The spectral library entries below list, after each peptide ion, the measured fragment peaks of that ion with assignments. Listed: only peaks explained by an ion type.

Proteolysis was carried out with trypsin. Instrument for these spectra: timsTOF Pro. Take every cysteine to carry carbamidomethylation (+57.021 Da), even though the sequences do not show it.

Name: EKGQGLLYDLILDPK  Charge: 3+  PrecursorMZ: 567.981
226.15 278 y2-H2O
244.16 289 y2
342.20 211 int. DLI
392.18 457 int. LYD
472.27 441 y4
550.29 144 b10-H2O 2+
585.36 999 y5
596.31 259 b6-NH3
613.33 355 b6
698.42 192 a7
698.44 374 y6
708.40 320 b7-H2O
726.42 721 b7
795.45 128 y7-H2O
813.48 550 y7
976.53 670 y8
1004.50 118 b9
Confidence in the match: very high